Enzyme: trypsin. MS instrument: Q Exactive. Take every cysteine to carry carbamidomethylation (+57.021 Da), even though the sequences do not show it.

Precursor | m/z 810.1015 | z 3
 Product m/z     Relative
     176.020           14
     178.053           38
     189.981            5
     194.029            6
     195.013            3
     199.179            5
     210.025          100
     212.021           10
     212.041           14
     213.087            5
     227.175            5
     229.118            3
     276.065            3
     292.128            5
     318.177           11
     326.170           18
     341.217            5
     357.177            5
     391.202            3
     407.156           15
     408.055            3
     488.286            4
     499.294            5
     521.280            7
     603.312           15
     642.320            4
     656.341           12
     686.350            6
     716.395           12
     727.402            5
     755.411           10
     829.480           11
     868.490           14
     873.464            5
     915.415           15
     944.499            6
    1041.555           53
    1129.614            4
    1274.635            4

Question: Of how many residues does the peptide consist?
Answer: 23 residues long.

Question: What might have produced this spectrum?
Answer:
  LIGADWLVYQDLPDLIDAVGGGK [probable, 90%]

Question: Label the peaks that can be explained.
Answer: 199.18 (a2), 227.18 (b2), 318.18 (y4), 326.17 (internal DLP), 357.18 (internal QDL), 407.16 (internal YQD), 488.29 (y6), 521.28 (y11(2+)), 603.31 (y7), 656.34 (b6), 716.40 (y8), 829.48 (y9), 868.49 (b8), 944.50 (y10), 1041.56 (y11), 1274.64 (b11)

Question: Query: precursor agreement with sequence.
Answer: Calc. m/z 810.0968, error +5.8 ppm.